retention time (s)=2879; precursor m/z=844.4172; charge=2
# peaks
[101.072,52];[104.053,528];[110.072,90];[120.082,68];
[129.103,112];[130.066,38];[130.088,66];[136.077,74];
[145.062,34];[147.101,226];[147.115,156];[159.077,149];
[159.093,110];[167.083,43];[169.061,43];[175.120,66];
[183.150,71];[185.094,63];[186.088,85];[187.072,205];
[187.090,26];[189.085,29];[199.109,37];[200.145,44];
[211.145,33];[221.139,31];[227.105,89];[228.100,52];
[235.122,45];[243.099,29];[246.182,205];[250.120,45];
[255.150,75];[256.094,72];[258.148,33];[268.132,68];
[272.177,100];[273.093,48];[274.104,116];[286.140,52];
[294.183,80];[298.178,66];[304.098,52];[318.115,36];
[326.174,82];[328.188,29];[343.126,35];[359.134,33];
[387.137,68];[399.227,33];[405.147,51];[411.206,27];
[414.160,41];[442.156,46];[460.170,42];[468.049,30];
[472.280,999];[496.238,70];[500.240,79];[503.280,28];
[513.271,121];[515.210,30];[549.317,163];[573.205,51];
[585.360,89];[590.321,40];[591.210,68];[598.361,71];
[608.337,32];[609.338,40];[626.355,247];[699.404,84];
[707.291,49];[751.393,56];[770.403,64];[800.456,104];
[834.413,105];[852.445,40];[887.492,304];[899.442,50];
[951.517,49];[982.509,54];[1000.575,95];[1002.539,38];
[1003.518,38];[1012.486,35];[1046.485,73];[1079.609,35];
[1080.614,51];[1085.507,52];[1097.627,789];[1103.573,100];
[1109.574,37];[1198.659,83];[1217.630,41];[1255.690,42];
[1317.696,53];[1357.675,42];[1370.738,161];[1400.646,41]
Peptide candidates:
- DAMN[Deamidated]GTPLSTNIPEVK [99%]
Monoisotopic mass: 1686.8135 Da
Precursor mass error: +3.8 ppm
Bond coverage: 13 of 15
Protein: Mitochondrial inner membrane i-AAA protease supercomplex subunit MGR1 (MGR1, P25573)
Position in protein: 213-228
Order not shown by the fragments: D1-A2, P13-E14
Marked peaks: 472.280 = y4+, 1097.627 = y10+, 104.053 = imm M, 887.492 = y8+, 626.355 = int PLSTNI, 187.072 = b2+, 246.182 = y2+, 549.317 = y10++, 1370.738 = y13+, 147.115 = y1+, 159.077 = a2+, 513.271 = int PLSTN, 274.104 = int N[Deamidated]GT, 129.103 = y1-H2O+, 800.456 = y7+, 1000.575 = y9+, 585.360 = y5+, 227.105 = int PE, 699.404 = y6+, 1198.659 = y11+, 326.174 = int PEV, 256.094 = int N[Deamidated]GT-H2O, 183.150 = int PL-CO, 591.210 = b6+, 298.178 = int PLS, 130.088 = y1-NH3+, 751.393 = y14++, 304.098 = int MN[Deamidated]G, 573.205 = b6-H2O+, 1080.614 = y10-NH3+, 405.147 = int MN[Deamidated]GT, 169.061 = b2-H2O+, 1255.690 = y12+, 199.109 = int TP, 318.115 = b3+, 1079.609 = y10-H2O+, 211.145 = int PL, 399.227 = int TPLS

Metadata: The sample originates from Saccharomyces cerevisiae. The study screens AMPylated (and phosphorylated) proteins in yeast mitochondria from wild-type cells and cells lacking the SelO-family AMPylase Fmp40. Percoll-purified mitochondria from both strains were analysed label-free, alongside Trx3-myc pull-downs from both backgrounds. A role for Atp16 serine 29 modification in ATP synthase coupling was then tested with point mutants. Proteins were proteolysed with trypsin. Fragmentation was done with HCD.